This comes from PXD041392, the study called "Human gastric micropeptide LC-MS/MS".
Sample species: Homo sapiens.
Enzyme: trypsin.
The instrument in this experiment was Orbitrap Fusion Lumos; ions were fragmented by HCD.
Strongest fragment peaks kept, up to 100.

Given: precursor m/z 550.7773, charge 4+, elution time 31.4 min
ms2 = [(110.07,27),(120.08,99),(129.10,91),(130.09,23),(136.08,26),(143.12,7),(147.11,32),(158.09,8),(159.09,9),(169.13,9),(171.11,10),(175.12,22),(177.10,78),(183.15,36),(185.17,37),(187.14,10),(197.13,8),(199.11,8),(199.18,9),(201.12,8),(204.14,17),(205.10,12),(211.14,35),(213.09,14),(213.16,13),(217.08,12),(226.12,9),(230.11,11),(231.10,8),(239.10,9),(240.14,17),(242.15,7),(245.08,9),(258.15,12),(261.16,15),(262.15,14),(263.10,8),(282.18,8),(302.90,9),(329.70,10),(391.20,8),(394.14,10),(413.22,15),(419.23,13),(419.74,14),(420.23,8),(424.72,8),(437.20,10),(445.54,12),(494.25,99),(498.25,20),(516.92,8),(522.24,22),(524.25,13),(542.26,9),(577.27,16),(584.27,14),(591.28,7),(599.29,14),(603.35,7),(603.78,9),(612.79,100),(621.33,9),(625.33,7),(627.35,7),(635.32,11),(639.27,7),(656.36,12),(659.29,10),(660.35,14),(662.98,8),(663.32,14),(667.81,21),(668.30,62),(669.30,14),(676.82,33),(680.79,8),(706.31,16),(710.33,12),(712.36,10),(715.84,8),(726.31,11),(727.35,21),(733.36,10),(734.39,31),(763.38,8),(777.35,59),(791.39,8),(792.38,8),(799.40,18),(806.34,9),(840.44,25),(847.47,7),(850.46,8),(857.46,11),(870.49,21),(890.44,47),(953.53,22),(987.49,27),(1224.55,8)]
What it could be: {"VIKDFMIQGGDFTRGDGTGGK isolated at M+1": "fairly confident, 90%"}
Mods: none
Chemical formula: C95H151N27O31S
Monoisotopic mass: 2198.0790 Da
Backbone bonds with an ion: 12 of 20
Protein match: Peptidyl-prolyl cis-trans isomerase B (PPIB, P23284)
Protein's organism: Homo sapiens
Observed mass: 2199.080 Da (M+1 peak)
Order taken from the database: V1-I2, K3-F5, G10-D11, T13-R14, G15-T18
Peaks accounted for: 147.11 is y1 | 204.14 is y2 | 261.16 is y3 | 591.28 is y7 | 424.72 is y9++ | 498.25 is y10++ | 584.27 is y12++ | 612.79 is y13++ | 676.82 is y14++ | 733.36 is y15++ | 662.98 is y19+++ | 213.16 is b2 | 603.35 is b5 | 734.39 is b6 | 129.10 is y1-H2O | 130.09 is y1-NH3 | 603.78 is y13-H2O++ | 667.81 is y14-H2O++ | 668.30 is y14-NH3++ | 185.17 is a2 | 391.20 is int. KDF | 394.14 is int. DFM | 522.24 is int. KDFM | 120.08 is imm. F